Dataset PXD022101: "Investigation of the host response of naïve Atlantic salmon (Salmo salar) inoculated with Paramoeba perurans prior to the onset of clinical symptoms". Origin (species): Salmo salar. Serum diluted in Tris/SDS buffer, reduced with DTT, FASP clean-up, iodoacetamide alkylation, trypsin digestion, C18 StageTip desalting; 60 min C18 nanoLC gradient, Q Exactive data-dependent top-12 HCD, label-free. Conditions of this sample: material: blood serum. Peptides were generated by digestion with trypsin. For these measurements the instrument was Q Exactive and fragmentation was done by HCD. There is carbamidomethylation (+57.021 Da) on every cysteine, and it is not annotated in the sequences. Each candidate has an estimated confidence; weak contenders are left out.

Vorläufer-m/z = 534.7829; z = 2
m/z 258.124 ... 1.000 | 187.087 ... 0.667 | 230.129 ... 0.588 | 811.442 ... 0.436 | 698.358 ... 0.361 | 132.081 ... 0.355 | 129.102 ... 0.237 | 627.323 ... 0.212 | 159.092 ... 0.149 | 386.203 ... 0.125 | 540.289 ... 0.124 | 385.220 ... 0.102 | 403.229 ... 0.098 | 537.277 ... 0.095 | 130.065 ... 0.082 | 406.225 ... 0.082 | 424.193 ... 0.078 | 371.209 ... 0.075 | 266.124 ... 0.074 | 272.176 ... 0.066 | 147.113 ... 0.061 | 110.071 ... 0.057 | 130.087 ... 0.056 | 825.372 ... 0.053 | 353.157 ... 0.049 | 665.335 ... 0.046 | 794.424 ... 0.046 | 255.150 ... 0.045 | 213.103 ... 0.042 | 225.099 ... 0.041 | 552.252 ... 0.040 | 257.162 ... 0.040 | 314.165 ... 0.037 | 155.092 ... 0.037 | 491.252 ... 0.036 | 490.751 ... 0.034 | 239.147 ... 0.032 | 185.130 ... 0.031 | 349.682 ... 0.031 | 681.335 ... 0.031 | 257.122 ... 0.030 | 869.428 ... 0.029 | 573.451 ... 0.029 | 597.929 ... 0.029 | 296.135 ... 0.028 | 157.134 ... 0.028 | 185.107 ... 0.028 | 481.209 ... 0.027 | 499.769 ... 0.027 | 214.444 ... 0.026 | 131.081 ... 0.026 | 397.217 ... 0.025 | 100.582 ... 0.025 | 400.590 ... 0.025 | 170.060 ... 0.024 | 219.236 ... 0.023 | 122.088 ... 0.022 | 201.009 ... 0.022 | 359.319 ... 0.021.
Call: AWLASHQQK
How sure: almost certain
Modified residues: none
Chemical formula: C48H73N15O13
Mass error: +0.0 ppm
Share of listed intensity explained: 69%
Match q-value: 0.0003
Protein match: Alpha-2-macroglobulin (LOC106580937, A0ABM3DLD8)
Residues: 1093-1101
Taxon: Salmo salar
Measured neutral mass: 1067.551 Da
Residues the ladder does not order: A1-W2
Marked peaks: 110.071 (immonium H), 129.102 (y1-H2O), 130.087 (y1-NH3), 147.113 (y1), 157.134 (int(LA-CO)), 159.092 (immonium W), 185.130 (int(LA)), 225.099 (int(SH)), 230.129 (a2), 257.122 (int(QQ)), 257.162 (y2-H2O), 258.124 (b2), 266.124 (int(HQ)), 296.135 (int(ASH)), 314.165 (y5++), 349.682 (y6++), 353.157 (int(SHQ)), 371.209 (b3), 385.220 (y3-H2O), 386.203 (y3-NH3), 397.217 (y7-H2O++), 403.229 (y3), 406.225 (y7++), 424.193 (int(ASHQ)), 490.751 (y8-NH3++), 491.252 (y8-NH3++ M+1), 540.289 (y4), 627.323 (y5), 681.335 (y6-NH3), 698.358 (y6), 811.442 (y7)